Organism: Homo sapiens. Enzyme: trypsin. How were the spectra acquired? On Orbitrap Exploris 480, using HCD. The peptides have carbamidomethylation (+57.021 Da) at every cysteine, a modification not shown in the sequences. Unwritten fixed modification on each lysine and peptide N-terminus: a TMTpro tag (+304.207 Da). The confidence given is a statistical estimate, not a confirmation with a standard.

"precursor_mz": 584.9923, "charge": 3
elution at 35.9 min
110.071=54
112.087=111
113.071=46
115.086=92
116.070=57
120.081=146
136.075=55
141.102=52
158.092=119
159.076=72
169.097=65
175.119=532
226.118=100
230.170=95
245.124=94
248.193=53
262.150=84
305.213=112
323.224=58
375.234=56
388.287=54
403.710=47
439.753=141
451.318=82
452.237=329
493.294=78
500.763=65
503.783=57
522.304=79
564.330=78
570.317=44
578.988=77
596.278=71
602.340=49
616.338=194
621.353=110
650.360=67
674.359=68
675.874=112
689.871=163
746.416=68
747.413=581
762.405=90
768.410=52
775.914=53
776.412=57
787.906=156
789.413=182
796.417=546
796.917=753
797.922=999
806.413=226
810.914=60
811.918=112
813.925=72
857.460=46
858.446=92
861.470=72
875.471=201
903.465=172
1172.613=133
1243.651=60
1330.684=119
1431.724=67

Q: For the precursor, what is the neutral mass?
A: The expression (m/z − 1.00728) × 3 evaluates to 1751.955 Da.

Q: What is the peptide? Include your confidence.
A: TSAGTRQPQFISR
Reliability: firm, 99%

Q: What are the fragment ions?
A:
112.087 immonium R-NH3
120.081 immonium F
158.092 y1-NH3
175.119 y1
245.124 y2-NH3
262.150 y2
305.213 whole tag
375.234 y3
439.753 b6²⁺
493.294 b2
503.783 b7²⁺
522.304 y4
564.330 b3
578.988 precursor-H2O³⁺
616.338 b9²⁺
621.353 b4
650.360 y5
674.359 y12²⁺
689.871 b10²⁺
746.416 b11²⁺
747.413 y6
857.460 y7-H2O
858.446 y7-NH3
861.470 b6-NH3
875.471 y7
1172.613 y10-NH3
1243.651 y11-NH3
1330.684 y12-NH3

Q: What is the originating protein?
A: Vitronectin (VTN, P04004), residues 325 to 337.